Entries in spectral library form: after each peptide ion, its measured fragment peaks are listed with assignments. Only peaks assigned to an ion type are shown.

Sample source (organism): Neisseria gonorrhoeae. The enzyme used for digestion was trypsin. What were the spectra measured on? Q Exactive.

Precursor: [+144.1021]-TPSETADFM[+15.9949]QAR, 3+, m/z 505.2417
120.081	83	Imm-F
145.109	85	cleaved tag
158.093	34	y1-NH3
175.119	100	y1
218.163	36	a1
246.157	53	b1
357.188	18	y3-NH3
374.215	30	y3
412.230	19	b3-H2O
430.242	34	b3
457.251	49	y4-CH4SO
521.250	24	y4
531.292	13	a4
541.275	13	b4-H2O
559.287	44	b4
604.320	76	y5-CH4SO
642.322	40	b5-H2O
719.346	71	y6-CH4SO
790.386	14	y7-CH4SO
ID confidence: secure, 99%

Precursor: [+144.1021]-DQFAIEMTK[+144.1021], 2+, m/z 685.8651
120.081	11	Imm-F
145.109	27	cleaved tag
260.136	41	b1
291.215	63	y1
360.199	11	a2
388.195	34	b2
392.262	41	y2
507.268	34	a3
523.303	40	y3
535.264	49	b3
578.307	7	a4
606.301	59	b4
634.336	13	y4-H2O
652.346	40	y4
719.384	15	b5
765.430	34	y5
836.469	38	y6
848.429	11	b6
1094.564	10	y8-NH3
1370.724	100	precursor
ID confidence: secure, 99%

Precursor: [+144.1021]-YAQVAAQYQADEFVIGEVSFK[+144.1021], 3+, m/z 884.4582
120.081	23	Imm-F
136.076	37	Imm-Y
145.109	26	cleaved tag
291.215	70	y1
300.156	6	internal IGE
308.174	6	b1
379.210	7	b2
438.283	29	y2
479.276	6	a3
507.268	48	b3
525.317	60	y3
606.334	68	b4
624.383	8	y4
677.374	80	b5
748.409	61	b6
810.448	99	y6
876.470	100	b7
879.436	16	y14-H2O²⁺
923.536	40	y7
1022.592	7	y8
1039.547	18	b8
1167.595	15	b9
1238.632	12	b10
ID confidence: secure, 99%

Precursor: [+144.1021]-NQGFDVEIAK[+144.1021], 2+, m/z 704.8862
145.109	18	cleaved tag
231.158	5	a1
259.152	18	b1
291.215	37	y1
320.123	3	internal GFD
344.145	2	internal DVE
362.252	40	y2
387.210	7	b2
444.232	9	b3
475.336	24	y3
563.306	8	a4
586.370	5	y4-H2O
591.304	10	b4
604.379	15	y4
689.304	4	b5-NH3
695.878	2	precursor-H2O²⁺
777.396	2	a6
805.392	10	b6
818.475	15	y6
906.446	2	a7
917.412	4	b7-NH3
934.439	24	b7
965.541	7	y7
1022.564	17	y8
1047.519	5	b8
1118.553	2	b9
1133.597	9	y9-NH3
1408.764	100	precursor
ID confidence: secure, 99%

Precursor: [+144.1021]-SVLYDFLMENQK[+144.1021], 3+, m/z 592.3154
120.081	38	Imm-F
136.076	8	Imm-Y
145.109	20	cleaved tag
232.142	10	b1
291.215	67	y1
303.215	4	a2
331.210	25	b2
401.261	6	y2-H2O
416.300	6	a3
419.274	7	y2
444.295	35	b3
533.316	18	y3
607.362	9	b4
644.352	6	y4-H2O
645.336	6	y4-NH3
662.361	16	y4
722.384	100	b5
776.374	7	y5-NH3
793.399	17	y5
841.463	10	a6
869.454	25	b6
982.542	7	b7
ID confidence: secure, 99%

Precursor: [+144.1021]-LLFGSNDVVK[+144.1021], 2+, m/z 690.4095
120.081	3	Imm-F
145.109	49	cleaved tag
230.078	3	internal ND
230.198	22	a1
258.193	45	b1
291.215	78	y1
317.109	5	internal SND
343.283	4	a2
371.277	27	b2
374.130	7	internal GSND
390.283	54	y2
489.352	40	y3
518.346	14	b3
575.366	7	b4
604.380	8	y4
644.390	4	b5-H2O
662.399	3	b5
718.424	8	y5
776.440	5	b6
805.453	13	y6
862.474	53	y7
874.439	3	b7-NH3
891.467	36	b7
990.536	13	b8
992.525	5	y8-NH3
1009.544	59	y8
1089.605	3	b9
1122.626	48	y9
1379.809	100	precursor
ID confidence: secure, 99%